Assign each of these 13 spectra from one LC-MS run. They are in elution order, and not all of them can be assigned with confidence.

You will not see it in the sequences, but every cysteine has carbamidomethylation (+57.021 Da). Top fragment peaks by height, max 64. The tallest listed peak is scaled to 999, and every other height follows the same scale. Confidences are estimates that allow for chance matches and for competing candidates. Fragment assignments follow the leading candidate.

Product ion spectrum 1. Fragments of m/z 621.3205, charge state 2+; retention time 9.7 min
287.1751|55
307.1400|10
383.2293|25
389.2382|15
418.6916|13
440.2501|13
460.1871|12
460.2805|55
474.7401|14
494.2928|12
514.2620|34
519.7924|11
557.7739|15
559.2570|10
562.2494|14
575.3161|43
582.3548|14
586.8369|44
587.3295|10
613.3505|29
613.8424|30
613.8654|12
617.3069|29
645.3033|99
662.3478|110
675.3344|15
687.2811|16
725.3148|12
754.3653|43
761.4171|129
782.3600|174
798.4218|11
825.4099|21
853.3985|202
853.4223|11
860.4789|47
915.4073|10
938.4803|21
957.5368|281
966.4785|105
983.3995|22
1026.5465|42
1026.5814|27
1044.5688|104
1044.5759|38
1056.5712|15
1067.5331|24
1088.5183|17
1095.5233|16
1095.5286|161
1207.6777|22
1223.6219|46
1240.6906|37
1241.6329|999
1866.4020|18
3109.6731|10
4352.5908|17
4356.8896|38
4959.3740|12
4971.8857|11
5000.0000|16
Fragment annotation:
m/z 389.2382: y(3)
m/z 460.2805: y(4)
m/z 514.2620: b(4)
m/z 645.3033: b(5)
m/z 782.3600: b(6)
m/z 853.3985: b(7)
m/z 966.4785: b(8)
m/z 1095.5233: b(9)
m/z 418.6916: b(7)-NH3(2+)
m/z 474.7401: b(8)-H2O(2+)
m/z 617.3069: a(5)
m/z 754.3653: a(6)
m/z 938.4803: a(8)
m/z 1067.5331: a(9)
m/z 1241.6329: parent
Call: RVEEMHALEK
Confidence: 0.99

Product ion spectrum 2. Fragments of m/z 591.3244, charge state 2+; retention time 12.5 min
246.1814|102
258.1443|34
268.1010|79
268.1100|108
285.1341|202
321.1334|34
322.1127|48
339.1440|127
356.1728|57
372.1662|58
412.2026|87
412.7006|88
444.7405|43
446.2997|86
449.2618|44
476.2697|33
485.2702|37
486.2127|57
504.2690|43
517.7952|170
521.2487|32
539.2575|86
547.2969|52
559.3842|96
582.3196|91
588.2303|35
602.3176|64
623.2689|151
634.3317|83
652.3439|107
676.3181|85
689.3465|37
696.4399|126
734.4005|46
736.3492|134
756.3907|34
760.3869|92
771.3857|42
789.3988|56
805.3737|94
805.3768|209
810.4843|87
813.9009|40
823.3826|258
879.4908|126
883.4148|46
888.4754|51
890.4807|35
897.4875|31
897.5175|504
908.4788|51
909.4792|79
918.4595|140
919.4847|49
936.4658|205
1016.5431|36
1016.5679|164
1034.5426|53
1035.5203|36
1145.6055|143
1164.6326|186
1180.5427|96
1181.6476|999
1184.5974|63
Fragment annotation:
m/z 246.1814: y(2)
m/z 446.2997: y(4)
m/z 559.3842: y(5)
m/z 696.4399: y(6)
m/z 810.4843: y(7)
m/z 897.5175: y(8)
m/z 449.2618: y(8)(2+)
m/z 517.7952: y(9)(2+)
m/z 285.1341: b(2)
m/z 372.1662: b(3)
m/z 486.2127: b(4)
m/z 623.2689: b(5)
m/z 736.3492: b(6)
m/z 823.3826: b(7)
m/z 412.2026: b(7)(2+)
m/z 936.4658: b(8)
m/z 1035.5203: b(9)
m/z 879.4908: y(8)-H2O
m/z 1016.5679: y(9)-H2O
m/z 805.3737: b(7)-H2O
m/z 918.4595: b(8)-H2O
m/z 908.4788: a(8)
m/z 582.3196: parent-H2O(2+)
m/z 1181.6476: parent
m/z 321.1334: int. HSN-H2O
m/z 339.1440: int. HSN
m/z 412.7006: b(7)(2+) 13C
Call: FHSNHLSIVK
Confidence: 0.99

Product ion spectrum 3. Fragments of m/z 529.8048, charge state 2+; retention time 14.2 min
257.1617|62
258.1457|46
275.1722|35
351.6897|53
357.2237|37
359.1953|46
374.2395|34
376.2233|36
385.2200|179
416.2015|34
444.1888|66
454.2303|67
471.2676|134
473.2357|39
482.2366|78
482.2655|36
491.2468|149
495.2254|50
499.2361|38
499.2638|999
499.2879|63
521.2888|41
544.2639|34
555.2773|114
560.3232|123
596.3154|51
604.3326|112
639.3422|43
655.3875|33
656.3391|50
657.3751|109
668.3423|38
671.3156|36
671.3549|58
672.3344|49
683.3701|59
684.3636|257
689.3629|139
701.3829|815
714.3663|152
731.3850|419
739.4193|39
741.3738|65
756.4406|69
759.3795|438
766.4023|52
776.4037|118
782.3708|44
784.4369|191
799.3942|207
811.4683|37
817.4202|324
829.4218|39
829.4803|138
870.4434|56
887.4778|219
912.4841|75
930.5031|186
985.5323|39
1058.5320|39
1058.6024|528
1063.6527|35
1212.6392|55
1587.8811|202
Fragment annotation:
m/z 275.1722: y(2)
m/z 374.2395: y(3)
m/z 560.3232: y(4)
m/z 689.3629: y(5)
m/z 817.4202: y(6)
m/z 930.5031: y(7)
m/z 499.2879: b(4)
m/z 784.4369: b(6)
m/z 912.4841: b(7)
m/z 257.1617: y(2)-H2O
m/z 258.1457: y(2)-NH3
m/z 671.3549: y(5)-H2O
m/z 672.3344: y(5)-NH3
m/z 482.2655: b(4)-NH3
m/z 668.3423: b(5)-NH3
m/z 756.4406: a(6)
m/z 521.2888: parent-NH3(2+)
m/z 1058.6024: parent
m/z 444.1888: int. QEW
Call: KIQEWVQK
Confidence: 0.99

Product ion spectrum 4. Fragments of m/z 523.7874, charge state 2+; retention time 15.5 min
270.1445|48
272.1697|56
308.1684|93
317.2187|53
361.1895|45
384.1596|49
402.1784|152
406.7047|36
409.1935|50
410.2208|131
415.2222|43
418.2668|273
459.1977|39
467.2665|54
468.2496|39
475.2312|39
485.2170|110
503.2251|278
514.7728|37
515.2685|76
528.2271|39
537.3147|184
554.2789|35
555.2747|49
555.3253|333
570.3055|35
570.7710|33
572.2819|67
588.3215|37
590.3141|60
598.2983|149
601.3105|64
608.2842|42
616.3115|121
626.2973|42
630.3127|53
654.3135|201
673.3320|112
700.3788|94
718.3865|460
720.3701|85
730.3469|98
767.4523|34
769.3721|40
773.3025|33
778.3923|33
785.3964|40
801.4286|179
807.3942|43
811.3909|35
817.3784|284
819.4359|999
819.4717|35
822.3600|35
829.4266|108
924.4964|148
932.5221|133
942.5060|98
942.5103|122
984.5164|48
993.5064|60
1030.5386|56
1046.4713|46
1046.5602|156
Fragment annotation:
m/z 317.2187: y(3)
m/z 418.2668: y(4)
m/z 555.3253: y(5)
m/z 718.3865: y(6)
m/z 819.4359: y(7)
m/z 410.2208: y(7)(2+)
m/z 932.5221: y(8)
m/z 730.3469: b(6)
m/z 537.3147: y(5)-H2O
m/z 700.3788: y(6)-H2O
m/z 801.4286: y(7)-H2O
m/z 515.2685: parent-NH3(2+)
m/z 1046.5602: parent
m/z 402.1784: int. TYH
m/z 503.2251: int. TYHT
Call: NLTYHTLGK
Confidence: 0.99

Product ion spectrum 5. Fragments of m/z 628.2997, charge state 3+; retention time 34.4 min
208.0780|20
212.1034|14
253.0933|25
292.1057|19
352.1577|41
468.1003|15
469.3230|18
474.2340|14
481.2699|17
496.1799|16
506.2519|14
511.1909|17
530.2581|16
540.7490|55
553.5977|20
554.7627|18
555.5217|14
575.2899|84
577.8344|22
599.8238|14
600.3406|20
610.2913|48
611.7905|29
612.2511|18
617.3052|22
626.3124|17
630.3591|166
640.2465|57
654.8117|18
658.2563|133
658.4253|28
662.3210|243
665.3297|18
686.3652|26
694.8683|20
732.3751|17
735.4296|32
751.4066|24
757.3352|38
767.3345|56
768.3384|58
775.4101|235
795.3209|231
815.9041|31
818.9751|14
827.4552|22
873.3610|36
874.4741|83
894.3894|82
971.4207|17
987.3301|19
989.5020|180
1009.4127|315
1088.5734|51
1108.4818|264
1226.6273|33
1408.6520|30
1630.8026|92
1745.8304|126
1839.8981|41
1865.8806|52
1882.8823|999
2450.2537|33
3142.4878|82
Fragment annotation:
m/z 474.2340: y(4)
m/z 575.2899: y(5)
m/z 662.3210: y(6)
m/z 775.4101: y(7)
m/z 874.4741: y(8)
m/z 989.5020: y(9)
m/z 1088.5734: y(10)
m/z 1630.8026: y(15)
m/z 815.9041: y(15)(2+)
m/z 1745.8304: y(16)
m/z 253.0933: b(2)
m/z 511.1909: b(5)
m/z 658.2563: b(6)
m/z 795.3209: b(7)
m/z 894.3894: b(8)
m/z 1009.4127: b(9)
m/z 1108.4818: b(10)
m/z 654.8117: b(12)(2+)
m/z 292.1057: b(3)-H2O
m/z 640.2465: b(6)-H2O
m/z 1882.8823: parent
Call: HDGNSFHVDVLSTANNR
Confidence: 0.70
Alternative assignments: HDGNSFHVDVISTANNR (prob. 0.30)

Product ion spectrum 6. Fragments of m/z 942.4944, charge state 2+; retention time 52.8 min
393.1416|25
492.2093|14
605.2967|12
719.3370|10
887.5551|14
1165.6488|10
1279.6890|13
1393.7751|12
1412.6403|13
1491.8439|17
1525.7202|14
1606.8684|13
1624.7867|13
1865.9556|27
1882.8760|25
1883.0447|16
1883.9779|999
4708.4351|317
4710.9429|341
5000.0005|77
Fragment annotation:
m/z 887.5551: y(8)
m/z 1165.6488: y(10)
m/z 1279.6890: y(11)
m/z 1491.8439: y(13)
m/z 1606.8684: y(14)
m/z 393.1416: b(3)
m/z 492.2093: b(4)
m/z 605.2967: b(5)
m/z 719.3370: b(6)
m/z 1412.6403: b(12)
m/z 1525.7202: b(13)
m/z 1624.7867: b(14)
m/z 1883.9779: parent
Call: YNDVLNYDKGETIVIK
Confidence: 0.90

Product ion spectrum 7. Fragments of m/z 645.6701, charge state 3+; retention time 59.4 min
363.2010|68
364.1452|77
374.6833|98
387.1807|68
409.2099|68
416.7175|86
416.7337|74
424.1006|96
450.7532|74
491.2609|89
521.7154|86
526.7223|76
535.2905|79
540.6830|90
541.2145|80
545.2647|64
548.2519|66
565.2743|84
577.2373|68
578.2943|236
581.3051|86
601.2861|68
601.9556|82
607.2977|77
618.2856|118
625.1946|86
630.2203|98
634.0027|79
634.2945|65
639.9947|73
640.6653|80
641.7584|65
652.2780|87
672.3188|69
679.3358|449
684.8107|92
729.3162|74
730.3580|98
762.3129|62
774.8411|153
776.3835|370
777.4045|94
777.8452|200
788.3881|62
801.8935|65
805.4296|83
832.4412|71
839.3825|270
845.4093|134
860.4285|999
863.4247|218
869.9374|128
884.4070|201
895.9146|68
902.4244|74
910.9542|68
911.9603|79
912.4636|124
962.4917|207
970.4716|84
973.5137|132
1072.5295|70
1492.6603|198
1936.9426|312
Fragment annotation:
m/z 363.2010: y(3)
m/z 491.2609: y(4)
m/z 578.2943: y(5)
m/z 679.3358: y(6)
m/z 776.3835: y(7)
m/z 863.4247: y(8)
m/z 962.4917: y(9)
m/z 860.4285: b(7)
m/z 973.5137: b(8)
m/z 845.4093: y(8)-H2O
m/z 832.4412: a(7)
m/z 639.9947: parent-NH3(3+)
m/z 577.2373: int. EYHF
Call: LGEYHFLLVSPTSQSTR
Confidence: 0.99

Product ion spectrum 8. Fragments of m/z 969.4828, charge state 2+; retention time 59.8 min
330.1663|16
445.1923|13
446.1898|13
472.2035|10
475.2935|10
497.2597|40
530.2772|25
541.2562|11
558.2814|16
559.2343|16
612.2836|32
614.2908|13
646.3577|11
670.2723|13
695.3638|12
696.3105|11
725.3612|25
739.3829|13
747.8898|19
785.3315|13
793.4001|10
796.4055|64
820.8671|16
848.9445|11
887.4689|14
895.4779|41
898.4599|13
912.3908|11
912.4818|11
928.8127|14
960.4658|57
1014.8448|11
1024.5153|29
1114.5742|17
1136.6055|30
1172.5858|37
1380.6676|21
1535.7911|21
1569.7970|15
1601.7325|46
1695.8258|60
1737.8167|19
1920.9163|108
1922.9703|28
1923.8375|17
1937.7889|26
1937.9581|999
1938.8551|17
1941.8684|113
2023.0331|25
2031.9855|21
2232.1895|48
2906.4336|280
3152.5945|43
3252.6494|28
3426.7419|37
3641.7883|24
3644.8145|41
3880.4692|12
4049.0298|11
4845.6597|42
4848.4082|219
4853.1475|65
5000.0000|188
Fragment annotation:
m/z 497.2597: y(4)
m/z 612.2836: y(5)
m/z 725.3612: y(6)
m/z 796.4055: y(7)
m/z 895.4779: y(8)
m/z 1024.5153: y(9)
m/z 1380.6676: y(12)
m/z 1695.8258: y(15)
m/z 330.1663: b(3)
m/z 445.1923: b(4)
m/z 558.2814: b(5)
m/z 530.2772: a(5)
m/z 960.4658: parent-H2O(2+)
m/z 1937.9581: parent
Call: LESDINELEVALDHANR
Confidence: 0.90

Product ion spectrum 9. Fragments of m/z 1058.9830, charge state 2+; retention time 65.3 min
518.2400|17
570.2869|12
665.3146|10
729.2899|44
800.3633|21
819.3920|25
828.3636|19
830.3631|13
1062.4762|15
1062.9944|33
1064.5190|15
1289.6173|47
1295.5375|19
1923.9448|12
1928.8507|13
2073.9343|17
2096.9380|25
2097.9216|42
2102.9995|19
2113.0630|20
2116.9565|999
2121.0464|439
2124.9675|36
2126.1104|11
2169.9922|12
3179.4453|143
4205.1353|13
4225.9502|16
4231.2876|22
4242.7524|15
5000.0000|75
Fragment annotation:
m/z 518.2400: y(5)
m/z 665.3146: y(6)
m/z 1064.5190: y(9)
m/z 729.2899: b(7)
m/z 828.3636: b(8)
m/z 1289.6173: b(12)
m/z 800.3633: b(14)(2+)
Call: [Gln->pyro-Glu]-QLGTCEGVPQVHYFGPCGK
Confidence: 0.90

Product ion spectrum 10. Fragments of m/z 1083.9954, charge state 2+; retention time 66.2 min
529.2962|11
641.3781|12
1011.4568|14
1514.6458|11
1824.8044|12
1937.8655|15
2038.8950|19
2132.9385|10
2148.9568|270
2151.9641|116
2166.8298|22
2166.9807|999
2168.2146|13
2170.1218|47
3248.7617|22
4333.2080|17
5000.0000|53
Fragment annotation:
m/z 641.3781: y(5)
m/z 1514.6458: y(12)
m/z 1824.8044: y(14)
m/z 1937.8655: y(15)
m/z 2038.8950: y(16)
m/z 1011.4568: y(16)-NH3(2+)
m/z 2166.9807: parent
Call: QTLFYFDHDDEDIMLHK
Confidence: 0.90

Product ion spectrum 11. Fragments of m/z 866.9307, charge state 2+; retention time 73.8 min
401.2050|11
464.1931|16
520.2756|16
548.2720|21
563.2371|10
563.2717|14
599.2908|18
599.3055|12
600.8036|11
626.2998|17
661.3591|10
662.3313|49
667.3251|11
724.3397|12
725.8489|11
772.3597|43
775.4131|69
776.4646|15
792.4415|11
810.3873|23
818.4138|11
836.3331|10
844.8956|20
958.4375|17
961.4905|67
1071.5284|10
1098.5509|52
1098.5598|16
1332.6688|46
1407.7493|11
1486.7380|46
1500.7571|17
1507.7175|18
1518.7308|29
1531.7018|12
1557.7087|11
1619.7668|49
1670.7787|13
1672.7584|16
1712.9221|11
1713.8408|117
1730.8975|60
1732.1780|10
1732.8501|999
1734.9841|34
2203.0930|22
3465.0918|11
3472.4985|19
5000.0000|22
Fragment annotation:
m/z 464.1931: y(3)
m/z 563.2717: y(4)
m/z 662.3313: y(5)
m/z 775.4131: y(6)
m/z 961.4905: y(7)
m/z 1098.5509: y(8)
m/z 1332.6688: y(10)
m/z 724.3397: y(11)(2+)
m/z 1518.7308: y(12)
m/z 1619.7668: y(13)
m/z 810.3873: y(13)(2+)
m/z 401.2050: b(4)
m/z 548.2720: b(5)
m/z 772.3597: b(7)
m/z 958.4375: b(8)
m/z 1071.5284: b(9)
m/z 520.2756: a(5)
m/z 1732.8501: parent
Call: LTADFSHWLVVCER
Confidence: 0.99

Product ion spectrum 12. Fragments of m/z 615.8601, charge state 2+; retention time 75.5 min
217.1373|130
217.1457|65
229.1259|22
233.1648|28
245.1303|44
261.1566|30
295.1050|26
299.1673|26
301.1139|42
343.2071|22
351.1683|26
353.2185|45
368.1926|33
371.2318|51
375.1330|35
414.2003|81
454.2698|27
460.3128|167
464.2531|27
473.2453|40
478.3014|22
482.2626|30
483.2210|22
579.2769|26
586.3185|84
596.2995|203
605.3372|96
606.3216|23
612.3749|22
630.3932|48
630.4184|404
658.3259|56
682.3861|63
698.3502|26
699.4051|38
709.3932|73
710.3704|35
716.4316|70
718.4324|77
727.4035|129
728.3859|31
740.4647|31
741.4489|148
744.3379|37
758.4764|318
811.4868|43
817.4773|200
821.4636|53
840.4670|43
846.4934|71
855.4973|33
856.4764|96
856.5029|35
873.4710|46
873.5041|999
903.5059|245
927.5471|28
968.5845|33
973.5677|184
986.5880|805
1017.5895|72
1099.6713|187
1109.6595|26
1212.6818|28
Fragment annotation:
m/z 460.3128: y(4)
m/z 630.4184: y(6)
m/z 758.4764: y(7)
m/z 873.5041: y(8)
m/z 986.5880: y(9)
m/z 1099.6713: y(10)
m/z 245.1303: b(2)
m/z 473.2453: b(4)
m/z 658.3259: b(6)
m/z 740.4647: y(7)-H2O
m/z 741.4489: y(7)-NH3
m/z 371.2318: y(7)-NH3(2+)
m/z 855.4973: y(8)-H2O
m/z 856.4764: y(8)-NH3
m/z 968.5845: y(9)-H2O
m/z 217.1373: a(2)
m/z 301.1139: int. DQG
m/z 414.2003: int. IDQG
m/z 856.5029: y(8)-H2O 13C
Call: MLIDQGLSLIK
Confidence: 0.99

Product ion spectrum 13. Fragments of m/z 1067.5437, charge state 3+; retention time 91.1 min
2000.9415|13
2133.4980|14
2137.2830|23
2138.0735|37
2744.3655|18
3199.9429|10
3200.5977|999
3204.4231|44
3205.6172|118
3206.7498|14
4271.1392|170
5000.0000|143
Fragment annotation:
m/z 2000.9415: b(16)
m/z 3200.5977: parent
Call: RFPALVNCTNIDWFHEWPETALVSVAK
Confidence: 0.60

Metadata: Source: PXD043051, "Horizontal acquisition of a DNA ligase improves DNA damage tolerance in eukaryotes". In terms of species, the sample is from Adineta vaga. Protein digestion was performed with trypsin. The mass spectrometer used for acquisition was timsTOF Pro.